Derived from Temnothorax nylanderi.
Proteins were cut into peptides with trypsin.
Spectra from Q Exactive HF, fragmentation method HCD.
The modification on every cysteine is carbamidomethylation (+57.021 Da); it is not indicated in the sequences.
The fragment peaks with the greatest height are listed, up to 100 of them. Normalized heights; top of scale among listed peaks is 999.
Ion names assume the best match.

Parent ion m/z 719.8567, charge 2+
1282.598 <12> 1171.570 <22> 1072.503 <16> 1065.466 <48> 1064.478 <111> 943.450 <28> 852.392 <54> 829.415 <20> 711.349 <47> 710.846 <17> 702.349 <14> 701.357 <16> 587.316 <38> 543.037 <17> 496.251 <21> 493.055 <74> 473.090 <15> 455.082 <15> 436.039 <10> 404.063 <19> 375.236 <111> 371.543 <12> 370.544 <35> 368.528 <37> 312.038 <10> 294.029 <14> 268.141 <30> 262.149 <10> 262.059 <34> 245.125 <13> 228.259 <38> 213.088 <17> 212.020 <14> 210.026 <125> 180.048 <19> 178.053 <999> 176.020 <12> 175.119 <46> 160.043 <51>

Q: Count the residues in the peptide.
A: 13 amino acid residues.

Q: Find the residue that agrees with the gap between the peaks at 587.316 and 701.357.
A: The two peaks differ by 114.041; this matches asparagine (N), residue mass 114.043.

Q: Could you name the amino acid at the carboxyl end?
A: R, arginine.

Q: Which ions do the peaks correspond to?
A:
175.119: y1
262.149: y2
375.236: y3
587.316: y5
701.357: y6
829.415: y8
943.450: y9
1072.503: y10
1171.570: y11
268.141: b2
496.251: b4
852.392: b8
1064.478: b10
245.125: y2-NH3
710.846: p-H2O^2+
711.349: p-NH3^2+

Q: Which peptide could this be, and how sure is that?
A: (pyro)-QRVENGANPDLSR (99%)

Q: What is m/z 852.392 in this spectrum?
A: The signal at m/z 852.392 corresponds to b8, namely the first 8 residues (QRVENGAN), charge 1+.

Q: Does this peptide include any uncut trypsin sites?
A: After R2; 1 in total.

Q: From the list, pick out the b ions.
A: b2, b4, b8 and b10.